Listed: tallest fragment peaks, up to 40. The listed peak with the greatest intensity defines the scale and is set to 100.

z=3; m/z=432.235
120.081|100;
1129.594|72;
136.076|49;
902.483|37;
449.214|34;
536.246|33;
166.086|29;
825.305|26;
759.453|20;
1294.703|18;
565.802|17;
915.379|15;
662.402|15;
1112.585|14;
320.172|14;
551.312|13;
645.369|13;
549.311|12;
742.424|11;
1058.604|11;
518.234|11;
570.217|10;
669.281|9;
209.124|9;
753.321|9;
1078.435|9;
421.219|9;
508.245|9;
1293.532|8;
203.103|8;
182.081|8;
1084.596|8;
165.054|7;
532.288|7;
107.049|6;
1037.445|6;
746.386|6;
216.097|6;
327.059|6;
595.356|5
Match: RYESPLRINF
Certainty: near certain, 99%
Competing matches: -
Modifications: none | Bonds covered: 7 of 9 | From protein: Coiled-coil and C2 domain-containing protein 2A (CC2D2A, Q9P2K1) | Protein's organism: Homo sapiens | Measured neutral mass: 1293.683 Da | Order not shown by the fragments: R1-Y2, I8-N9
Assignments:
* 120.08 = imm F
* 136.08 = imm Y
* 166.09 = y1
* 320.17 = b2
* 421.22 = a3
* 449.21 = b3
* 518.23 = b4-H2O
* 532.29 = y4-NH3
* 536.25 = b4
* 549.31 = y4
* 645.37 = y5-NH3
* 662.40 = y5
* 742.42 = y6-NH3
* 746.39 = b6
* 759.45 = y6
* 902.48 = b7
* 1112.59 = b9-NH3

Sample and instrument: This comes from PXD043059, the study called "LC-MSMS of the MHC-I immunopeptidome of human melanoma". In terms of species, the sample is from Homo sapiens. Conditions of this sample: extract: MHC class I immunoprecipitated peptides. Enzyme field: none; sample not digested. Note that the instrument was orbitrap.